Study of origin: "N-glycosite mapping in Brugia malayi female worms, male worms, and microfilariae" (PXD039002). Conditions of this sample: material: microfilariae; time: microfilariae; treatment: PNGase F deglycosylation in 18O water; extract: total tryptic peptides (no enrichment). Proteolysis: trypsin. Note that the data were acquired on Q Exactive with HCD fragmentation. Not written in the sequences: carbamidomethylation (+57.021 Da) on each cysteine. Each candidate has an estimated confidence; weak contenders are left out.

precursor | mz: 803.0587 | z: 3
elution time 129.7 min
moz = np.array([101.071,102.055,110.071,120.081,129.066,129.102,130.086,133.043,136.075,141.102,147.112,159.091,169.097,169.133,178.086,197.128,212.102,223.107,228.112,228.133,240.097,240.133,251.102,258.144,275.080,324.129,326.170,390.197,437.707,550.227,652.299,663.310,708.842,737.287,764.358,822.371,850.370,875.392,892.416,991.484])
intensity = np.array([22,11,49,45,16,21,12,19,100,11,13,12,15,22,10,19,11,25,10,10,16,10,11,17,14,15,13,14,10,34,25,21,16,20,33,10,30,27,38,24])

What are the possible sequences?
YSYGEHIPVEQLVQTLCNEK
Assignment confidence: 99%

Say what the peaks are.
101.071 is Imm-Q, 102.055 is Imm-E, 110.071 is Imm-H, 129.102 is y1-18, 130.086 is y1-17, 133.043 is Imm-C(cam), 136.075 is Imm-Y, 147.112 is y1, 169.133 is int. PV-28, 197.128 is int. PV, 223.107 is a2, 228.133 is int. VQ, 251.102 is b2, 258.144 is y2-18, 275.080 is int. CN, 324.129 is int. GEH, 326.170 is int. PVE, 390.197 is y3, 437.707 is y7-18^2+, 550.227 is y4, 652.299 is b11^2+, 663.310 is y5, 708.842 is b12^2+, 737.287 is b6, 764.358 is y6, 822.371 is a7, 850.370 is b7, 875.392 is y7-17, 892.416 is y7, 991.484 is y8